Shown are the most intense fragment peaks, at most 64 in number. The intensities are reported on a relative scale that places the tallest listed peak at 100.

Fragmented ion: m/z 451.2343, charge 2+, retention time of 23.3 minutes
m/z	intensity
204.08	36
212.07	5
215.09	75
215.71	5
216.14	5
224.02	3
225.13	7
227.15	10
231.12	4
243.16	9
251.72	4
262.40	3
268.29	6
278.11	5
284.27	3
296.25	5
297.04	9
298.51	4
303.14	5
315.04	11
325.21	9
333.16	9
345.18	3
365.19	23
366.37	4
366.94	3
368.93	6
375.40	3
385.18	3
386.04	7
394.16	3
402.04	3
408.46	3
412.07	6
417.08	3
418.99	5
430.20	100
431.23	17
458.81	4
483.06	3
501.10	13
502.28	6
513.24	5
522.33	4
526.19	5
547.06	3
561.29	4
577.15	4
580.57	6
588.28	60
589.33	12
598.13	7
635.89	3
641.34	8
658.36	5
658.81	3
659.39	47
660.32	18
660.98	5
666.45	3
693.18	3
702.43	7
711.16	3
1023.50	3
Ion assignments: 430.20 -> y4 | 215.09 -> a2 | 588.28 -> y6 | 659.39 -> y7 | 204.08 -> y2 | 660.32 -> y7 M+1 | 431.23 -> y4 M+1 | 501.10 -> y5 | 589.33 -> y6 M+1 | 333.16 -> y3 | 243.16 -> b2 | 641.34 -> y7-H2O | 225.13 -> b2-H2O
Possible peptides: {"ELASAPEGK": "very strong"}
Mods: none
Elemental formula: C38H64N10O15
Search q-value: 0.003
Neutral mass: 900.454 Da
Order taken from the database: E1-L2, G8-K9

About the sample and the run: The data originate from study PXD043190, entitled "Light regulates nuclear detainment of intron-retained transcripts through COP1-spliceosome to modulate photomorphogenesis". This one is from Arabidopsis thaliana. Protease used: trypsin. Fragmentation by HCD; spectra measured on Orbitrap Fusion. Low-resolution MS/MS; allow 0.5 m/z on fragment masses.